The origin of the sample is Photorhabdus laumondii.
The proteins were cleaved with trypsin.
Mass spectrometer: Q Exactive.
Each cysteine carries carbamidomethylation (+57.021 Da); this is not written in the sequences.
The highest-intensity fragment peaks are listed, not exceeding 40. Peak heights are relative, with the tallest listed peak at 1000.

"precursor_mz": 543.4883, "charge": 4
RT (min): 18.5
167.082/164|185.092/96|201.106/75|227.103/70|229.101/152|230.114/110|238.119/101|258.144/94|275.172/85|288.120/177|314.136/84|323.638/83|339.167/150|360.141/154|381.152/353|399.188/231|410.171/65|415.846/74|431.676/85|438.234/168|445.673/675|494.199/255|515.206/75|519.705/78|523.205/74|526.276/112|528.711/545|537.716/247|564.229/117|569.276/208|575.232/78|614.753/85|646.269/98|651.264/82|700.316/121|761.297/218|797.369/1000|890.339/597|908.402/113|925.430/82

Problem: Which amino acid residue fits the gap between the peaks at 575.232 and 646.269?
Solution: Gap of 71.037 observed, consistent with residue mass 71.037 for alanine (A).

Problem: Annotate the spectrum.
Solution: 167.08 = int. PS-18, 185.09 = int. PS, 201.11 = int. PM-28, 227.10 = int. EP, 229.10 = int. PM, 230.11 = int. TQ, 258.14 = y_2-17, 275.17 = y_2, 288.12 = b_5^2, 314.14 = b_3-18, 323.64 = b_6^2, 360.14 = int. PMM, 381.15 = b_7^2, 399.19 = y_6^2, 438.23 = y_3, 445.67 = b_8^2, 494.20 = b_9^2, 523.21 = int. PMMY, 528.71 = b_10-18^2, 537.72 = b_10^2, 564.23 = b_11-18^2, 569.28 = y_4, 575.23 = b_5, 614.75 = b_12-18^2, 646.27 = b_6, 651.26 = int. PMMYQ, 700.32 = y_5, 761.30 = b_7, 797.37 = y_6, 890.34 = b_8, 908.40 = y_7-17, 925.43 = y_7

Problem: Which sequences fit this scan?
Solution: HGHNEADEPSATQPMMYQK
ID confidence: 0.99

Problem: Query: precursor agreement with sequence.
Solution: Calculation gives m/z 543.4875, hence an error of +1.5 ppm.

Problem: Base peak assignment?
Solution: Peak at m/z 797.369, assigned y_6: the last 6 residues (PMMYQK), charge 1+.

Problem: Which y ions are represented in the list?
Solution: y2, y3, y4, y5, y6 and y7.

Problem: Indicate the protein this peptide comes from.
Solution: 2-oxoglutarate dehydrogenase E1 component (sucA, A0A6L9JM94), residues 460 to 478.